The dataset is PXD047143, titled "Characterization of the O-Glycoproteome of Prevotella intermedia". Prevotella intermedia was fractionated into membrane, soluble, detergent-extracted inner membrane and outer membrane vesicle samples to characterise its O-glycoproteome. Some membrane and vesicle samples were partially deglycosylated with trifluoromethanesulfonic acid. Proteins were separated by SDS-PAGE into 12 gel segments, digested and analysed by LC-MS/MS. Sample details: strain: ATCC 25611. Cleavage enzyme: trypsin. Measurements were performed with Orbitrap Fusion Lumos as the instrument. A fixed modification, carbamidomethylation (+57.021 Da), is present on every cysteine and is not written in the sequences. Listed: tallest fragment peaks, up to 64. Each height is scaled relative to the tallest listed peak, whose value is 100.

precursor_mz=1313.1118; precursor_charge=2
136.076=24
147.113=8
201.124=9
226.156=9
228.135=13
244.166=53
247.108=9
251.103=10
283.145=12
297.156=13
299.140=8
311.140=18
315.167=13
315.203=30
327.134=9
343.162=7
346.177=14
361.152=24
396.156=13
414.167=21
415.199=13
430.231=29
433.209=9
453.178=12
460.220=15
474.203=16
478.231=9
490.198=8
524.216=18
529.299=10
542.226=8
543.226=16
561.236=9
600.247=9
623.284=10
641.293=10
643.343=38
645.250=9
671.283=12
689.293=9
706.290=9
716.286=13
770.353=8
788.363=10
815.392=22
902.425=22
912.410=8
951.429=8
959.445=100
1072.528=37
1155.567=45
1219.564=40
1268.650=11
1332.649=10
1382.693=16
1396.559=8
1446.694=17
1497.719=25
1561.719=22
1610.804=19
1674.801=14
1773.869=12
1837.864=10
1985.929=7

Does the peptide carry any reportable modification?
Yes, record oxidation on M13.

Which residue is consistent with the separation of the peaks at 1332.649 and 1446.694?
Subtraction gives 114.045, which matches the residue mass of asparagine (N) (114.043).

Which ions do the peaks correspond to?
{"y1": 147.113, "y2": 244.166, "y3": 315.203, "y4": 430.231, "y5": 529.299, "y6": 643.343, "y8": 815.392, "y9": 902.425, "y10": 959.445, "y11": 1072.528, "y12": 1219.564, "y13": 1332.649, "y14": 1446.694, "y15": 1561.719, "y16": 1674.801, "y17": 1837.864, "b3": 228.135, "b4": 315.167, "b5": 478.231, "b6": 641.293, "b7": 788.363, "b8": 951.429, "y2-H2O": 226.156, "y12-CH4SO": 1155.567, "y13-CH4SO": 1268.650, "y14-CH4SO": 1382.693, "y15-CH4SO": 1497.719, "y16-CH4SO": 1610.804, "y17-CH4SO": 1773.869, "b4-H2O": 297.156, "b5-H2O": 460.220, "b6-H2O": 623.284, "b7-H2O": 770.353, "internal SY": 251.103, "internal YF-CO": 283.145, "internal YY-CO": 299.140, "internal YF": 311.140, "internal YY": 327.134, "internal LDN": 343.162, "internal SYY-H2O": 396.156, "internal SYY": 414.167, "internal YYF": 474.203, "internal DNIM(+15.99)": 490.198, "internal SYYF": 561.236, "imm Y": 136.076}

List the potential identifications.
GAVSYYFYLDNIM(+15.99)IGSGDNVDAPK
Estimated probability: 99%

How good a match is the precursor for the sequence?
The expected m/z is 1313.1125, making the error -0.5 ppm.

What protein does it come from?
Por secretion system protein (CLI71_05985, A0A2A6EFE2), residues 647 to 670; it is shared, with other genes numbering 13.

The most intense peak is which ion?
At m/z 959.445 the ion is y10, which denotes the last 10 residues (GSGDNVDAPK), charge 1+.

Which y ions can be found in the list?
y1, y2, y3, y4, y5, y6, y8, y9, y10, y11, y12, y13, y14, y15, y16 and y17.